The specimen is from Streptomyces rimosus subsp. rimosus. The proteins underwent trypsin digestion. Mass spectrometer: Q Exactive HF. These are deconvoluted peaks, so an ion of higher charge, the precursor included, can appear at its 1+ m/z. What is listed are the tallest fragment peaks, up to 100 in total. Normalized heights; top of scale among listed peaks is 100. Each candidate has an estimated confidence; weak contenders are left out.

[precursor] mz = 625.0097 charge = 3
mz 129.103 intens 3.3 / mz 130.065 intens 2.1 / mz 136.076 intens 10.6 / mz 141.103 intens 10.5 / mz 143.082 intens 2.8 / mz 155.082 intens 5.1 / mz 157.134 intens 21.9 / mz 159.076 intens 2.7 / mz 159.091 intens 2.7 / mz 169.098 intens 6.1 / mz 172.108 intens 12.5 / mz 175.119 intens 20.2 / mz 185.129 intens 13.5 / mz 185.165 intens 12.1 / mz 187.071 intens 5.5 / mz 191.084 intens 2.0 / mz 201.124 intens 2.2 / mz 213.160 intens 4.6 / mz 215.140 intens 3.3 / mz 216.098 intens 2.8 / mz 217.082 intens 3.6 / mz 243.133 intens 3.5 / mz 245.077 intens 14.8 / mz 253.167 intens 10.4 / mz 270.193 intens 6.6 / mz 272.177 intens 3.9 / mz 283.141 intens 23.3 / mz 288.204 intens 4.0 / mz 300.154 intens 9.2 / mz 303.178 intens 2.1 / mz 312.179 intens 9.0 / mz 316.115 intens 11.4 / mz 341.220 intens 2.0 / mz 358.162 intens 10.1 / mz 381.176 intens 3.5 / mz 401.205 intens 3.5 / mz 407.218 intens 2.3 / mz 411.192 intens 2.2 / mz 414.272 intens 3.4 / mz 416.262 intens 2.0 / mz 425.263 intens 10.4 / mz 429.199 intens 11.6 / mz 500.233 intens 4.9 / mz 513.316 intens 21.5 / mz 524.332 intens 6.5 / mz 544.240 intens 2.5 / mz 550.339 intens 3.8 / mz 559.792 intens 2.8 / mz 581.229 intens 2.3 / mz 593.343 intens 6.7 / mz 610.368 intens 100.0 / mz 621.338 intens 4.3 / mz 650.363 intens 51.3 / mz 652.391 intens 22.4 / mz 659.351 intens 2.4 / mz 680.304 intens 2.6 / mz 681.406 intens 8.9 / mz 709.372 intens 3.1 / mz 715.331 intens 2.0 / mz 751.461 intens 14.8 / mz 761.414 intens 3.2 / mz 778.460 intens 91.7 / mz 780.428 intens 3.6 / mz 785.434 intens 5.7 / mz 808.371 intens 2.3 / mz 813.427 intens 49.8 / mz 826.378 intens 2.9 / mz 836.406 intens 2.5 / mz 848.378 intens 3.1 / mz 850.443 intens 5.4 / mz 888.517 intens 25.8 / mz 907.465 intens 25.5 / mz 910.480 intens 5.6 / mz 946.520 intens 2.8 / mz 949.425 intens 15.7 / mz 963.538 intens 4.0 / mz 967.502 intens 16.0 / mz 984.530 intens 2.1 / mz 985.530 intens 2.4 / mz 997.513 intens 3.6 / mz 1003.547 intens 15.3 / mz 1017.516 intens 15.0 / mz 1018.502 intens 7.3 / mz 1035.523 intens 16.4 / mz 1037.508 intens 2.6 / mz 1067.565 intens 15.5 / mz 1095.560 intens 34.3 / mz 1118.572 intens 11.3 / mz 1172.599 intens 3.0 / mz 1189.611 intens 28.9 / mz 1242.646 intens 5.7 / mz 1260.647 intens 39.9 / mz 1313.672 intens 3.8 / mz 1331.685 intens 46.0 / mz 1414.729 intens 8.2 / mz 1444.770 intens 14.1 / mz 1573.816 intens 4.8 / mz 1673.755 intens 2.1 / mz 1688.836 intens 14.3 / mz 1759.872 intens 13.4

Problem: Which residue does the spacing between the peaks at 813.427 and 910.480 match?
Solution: For a gap of 97.053, the match is proline (P), with residue mass 97.053.

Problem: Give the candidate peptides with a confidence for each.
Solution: LRPPADYPGQPAPPLAGR
ID confidence: 0.99

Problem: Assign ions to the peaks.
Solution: 136.08 [Y immonium]; 175.12 [y1]; 253.17 [b2-17]; 270.19 [b2]; 283.14 [int PGQ]; 303.18 [y3]; 381.18 [int PPAD]; 407.22 [b7^2]; 416.26 [y4]; 513.32 [y5]; 544.24 [int PPADY]; 593.34 [y6-17]; 610.37 [y6]; 650.36 [b6]; 681.41 [y7]; 778.46 [y8]; 785.43 [a7]; 813.43 [b7]; 910.48 [b8]; 946.52 [y10-17]; 963.54 [y10]; 967.50 [b9]; 1067.57 [a10]; 1095.56 [b10]

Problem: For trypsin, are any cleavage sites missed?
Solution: It has none.

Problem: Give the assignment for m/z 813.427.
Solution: The signal at m/z 813.427 is annotated b7: the first 7 residues (LRPPADY), charge 1+.

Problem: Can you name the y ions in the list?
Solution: y1, y3, y4, y5, y6, y7, y8 and y10.

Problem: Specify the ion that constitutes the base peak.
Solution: What appears at m/z 610.368 is y6, namely the last 6 residues (PPLAGR), charge 1+.